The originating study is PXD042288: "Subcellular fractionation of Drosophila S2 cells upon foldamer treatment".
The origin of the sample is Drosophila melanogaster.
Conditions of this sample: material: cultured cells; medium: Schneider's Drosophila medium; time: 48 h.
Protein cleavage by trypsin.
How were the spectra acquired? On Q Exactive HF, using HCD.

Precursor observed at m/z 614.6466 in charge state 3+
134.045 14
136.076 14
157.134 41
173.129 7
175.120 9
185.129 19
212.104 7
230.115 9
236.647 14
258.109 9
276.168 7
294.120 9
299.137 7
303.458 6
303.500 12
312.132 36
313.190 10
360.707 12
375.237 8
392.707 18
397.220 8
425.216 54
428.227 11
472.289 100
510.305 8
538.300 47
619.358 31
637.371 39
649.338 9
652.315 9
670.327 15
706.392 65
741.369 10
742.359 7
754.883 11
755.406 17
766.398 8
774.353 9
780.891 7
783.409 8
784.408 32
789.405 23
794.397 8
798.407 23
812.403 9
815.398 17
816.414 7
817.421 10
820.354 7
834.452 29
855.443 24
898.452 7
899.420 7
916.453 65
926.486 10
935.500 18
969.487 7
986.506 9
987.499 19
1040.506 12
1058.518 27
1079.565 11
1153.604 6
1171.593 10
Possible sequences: {"SSHLIVM[Oxidation]AATNRPNSID": "99%"}
Mods: oxidation on M7; Cleavages seen: 12 of 16; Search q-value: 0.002; Observed mass: 1840.918 Da; Specificity: one end was not made by the enzyme
Peaks accounted for: [(134.05, "y1+"), (212.10, "internal-PN"), (294.12, "b3-H2O+"), (299.14, "internal-PNS"), (312.13, "b3+"), (392.71, "b7++"), (397.22, "a4+"), (425.22, "b4+"), (428.23, "b8++"), (510.31, "a5+"), (538.30, "b5+"), (619.36, "b6-H2O+"), (637.37, "b6+"), (649.34, "b12++"), (754.88, "b14++"), (766.40, "b7-H2O+"), (784.41, "b7+"), (789.41, "b15-H2O++"), (798.41, "b15++"), (815.40, "y7+"), (855.44, "b8+"), (898.45, "y8-H2O+"), (899.42, "y8-NH3+"), (916.45, "y8+"), (926.49, "b9+"), (969.49, "y9-H2O+"), (987.50, "y9+"), (1040.51, "y10-H2O+"), (1058.52, "y10+")]